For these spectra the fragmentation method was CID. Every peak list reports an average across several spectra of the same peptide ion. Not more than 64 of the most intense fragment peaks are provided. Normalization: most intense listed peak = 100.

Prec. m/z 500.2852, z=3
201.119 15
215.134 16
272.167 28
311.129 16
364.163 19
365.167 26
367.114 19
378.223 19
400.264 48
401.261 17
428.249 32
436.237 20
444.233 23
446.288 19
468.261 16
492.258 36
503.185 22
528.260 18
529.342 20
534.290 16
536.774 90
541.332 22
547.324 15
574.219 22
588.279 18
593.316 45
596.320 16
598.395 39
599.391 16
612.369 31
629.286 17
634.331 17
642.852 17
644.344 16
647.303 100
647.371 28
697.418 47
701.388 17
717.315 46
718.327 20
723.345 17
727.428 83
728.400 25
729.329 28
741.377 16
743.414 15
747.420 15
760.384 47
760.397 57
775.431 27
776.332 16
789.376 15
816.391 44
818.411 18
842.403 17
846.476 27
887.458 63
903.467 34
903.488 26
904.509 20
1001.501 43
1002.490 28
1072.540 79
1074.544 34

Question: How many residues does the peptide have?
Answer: A total of 13 residues.

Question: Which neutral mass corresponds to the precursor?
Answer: That works out to 1497.834 Da: (m/z − 1.00728) × 3.

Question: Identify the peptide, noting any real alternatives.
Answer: TLVIANC(cam)EVVKPR
Assignment confidence: 99%

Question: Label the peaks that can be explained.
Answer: {"b(2)": 215.134, "y(2)": 272.167, "y(3)": 400.264, "y(3) isotope": 401.261, "y(7)++": 444.233, "y(8)-H2O++": 492.258, "NC(cam)EV internal": 503.185, "y(9)-NH3++": 528.260, "y(9)++": 536.774, "y(10)++": 593.316, "y(5)": 598.395, "y(5) isotope": 599.391, "b(6)": 612.369, "y(11)-NH3++": 634.331, "y(11)++": 642.852, "y(6)": 727.428, "y(7)": 887.458, "y(8)": 1001.501, "y(8) isotope": 1002.490, "y(9)": 1072.540}